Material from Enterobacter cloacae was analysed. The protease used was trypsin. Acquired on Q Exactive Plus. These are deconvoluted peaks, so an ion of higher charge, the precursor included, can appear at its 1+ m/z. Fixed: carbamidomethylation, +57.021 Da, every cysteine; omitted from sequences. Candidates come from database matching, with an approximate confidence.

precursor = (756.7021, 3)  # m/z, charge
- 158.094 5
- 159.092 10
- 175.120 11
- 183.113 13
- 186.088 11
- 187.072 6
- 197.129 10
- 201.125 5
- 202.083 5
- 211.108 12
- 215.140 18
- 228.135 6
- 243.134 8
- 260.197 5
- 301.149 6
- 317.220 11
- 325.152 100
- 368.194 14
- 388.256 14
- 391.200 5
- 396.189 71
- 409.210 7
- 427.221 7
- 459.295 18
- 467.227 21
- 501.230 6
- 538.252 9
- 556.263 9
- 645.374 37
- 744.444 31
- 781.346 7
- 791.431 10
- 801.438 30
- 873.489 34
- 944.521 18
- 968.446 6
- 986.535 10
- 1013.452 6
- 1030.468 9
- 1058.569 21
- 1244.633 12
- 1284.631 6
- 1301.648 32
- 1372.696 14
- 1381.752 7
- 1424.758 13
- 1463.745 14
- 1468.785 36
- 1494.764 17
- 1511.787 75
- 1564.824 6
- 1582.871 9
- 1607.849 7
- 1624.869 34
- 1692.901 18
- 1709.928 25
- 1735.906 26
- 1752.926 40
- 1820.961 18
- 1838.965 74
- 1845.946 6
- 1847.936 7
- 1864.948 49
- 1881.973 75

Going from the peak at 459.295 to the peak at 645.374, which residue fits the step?
For a gap of 186.079, the match is tryptophan (W), with residue mass 186.079.

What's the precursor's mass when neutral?
The m/z less the proton mass (1.00728), all multiplied by 3, is 2267.084 Da.

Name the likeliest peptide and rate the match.
[-17.0265]-QVNAASDLNAGGENAEVWAAGLK
Estimated confidence: almost certain, 99%

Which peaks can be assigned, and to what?
325.152,b3
396.189,b4
645.374,y6
873.489,y8
1301.648,y13
744.444,y7
467.227,b5
1058.569,y10
944.521,y9
459.295,y5
1372.696,y14
388.256,y4
368.194,a4
183.113,a2
1244.633,y12
211.108,b2
317.220,y3
186.088,internal-AGG
159.092,Imm-W
1284.631,y13-NH3
260.197,y2

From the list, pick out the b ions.
b2, b3, b4 and b5.

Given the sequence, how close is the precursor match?
With a calculated m/z of 756.7012, the error comes to +1.2 ppm.

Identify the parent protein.
Porin OmpC (ompC, A0A7H8UHN8), residues 216 to 238.